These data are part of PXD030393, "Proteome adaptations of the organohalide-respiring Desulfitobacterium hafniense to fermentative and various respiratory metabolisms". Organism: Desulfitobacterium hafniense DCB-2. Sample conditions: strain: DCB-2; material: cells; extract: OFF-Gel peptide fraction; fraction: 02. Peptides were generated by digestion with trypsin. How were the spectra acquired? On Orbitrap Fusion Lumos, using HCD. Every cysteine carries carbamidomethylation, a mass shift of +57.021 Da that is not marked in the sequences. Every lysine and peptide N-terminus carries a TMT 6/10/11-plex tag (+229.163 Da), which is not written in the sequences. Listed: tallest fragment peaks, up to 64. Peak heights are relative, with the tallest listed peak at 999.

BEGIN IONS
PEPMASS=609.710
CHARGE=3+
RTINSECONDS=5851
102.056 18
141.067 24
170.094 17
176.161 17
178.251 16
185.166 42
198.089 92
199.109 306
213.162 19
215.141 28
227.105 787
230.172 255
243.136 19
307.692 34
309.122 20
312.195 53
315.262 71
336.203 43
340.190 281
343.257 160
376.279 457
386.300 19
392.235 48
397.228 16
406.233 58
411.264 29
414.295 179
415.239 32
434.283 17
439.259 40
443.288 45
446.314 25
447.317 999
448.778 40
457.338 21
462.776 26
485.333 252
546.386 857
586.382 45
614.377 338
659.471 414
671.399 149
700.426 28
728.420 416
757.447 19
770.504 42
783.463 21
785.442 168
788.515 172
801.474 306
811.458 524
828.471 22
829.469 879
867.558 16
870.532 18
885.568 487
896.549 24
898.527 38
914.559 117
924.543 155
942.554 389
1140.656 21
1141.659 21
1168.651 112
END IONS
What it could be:
1. IAAEGGTLPEIVAK, 99%
Modifications: only the fixed ones
Matched intensity: 92%
Bonds covered: 13 of 13
Assigned peaks: 376.279 = y1 +K; 447.317 = y2 +A; 546.386 = y3 +V; 659.471 = y4 +I; 788.515 = y5 +E; 885.568 = y6 +P; 443.288 = y6^2; 343.257 = b1 +I; 414.295 = b2 +A; 485.333 = b3 +A; 614.377 = b4 +E; 671.399 = b5 +G; 728.420 = b6 +G; 829.469 = b7 +T; 942.554 = b8 +L; 1168.651 = b10 +PE; 770.504 = y5-H2O; 867.558 = y6-H2O; 434.283 = y6-H2O^2; 811.458 = b7-H2O; 924.543 = b8-H2O; 315.262 = a1; 386.300 = a2; 457.338 = a3; 586.382 = a4; 700.426 = a6; 801.474 = a7; 914.559 = a8; 1140.656 = a10; 185.166 = internal IV-CO; 199.109 = internal PE-CO; 213.162 = internal IV; 215.141 = internal TL; 227.105 = internal PE; 243.136 = internal EI; 312.195 = internal TLP; 340.190 = internal LPE; 439.259 = internal PEIV; 102.056 = imm(E); 230.172 = cleaved tag; 1141.659 = a10 iso1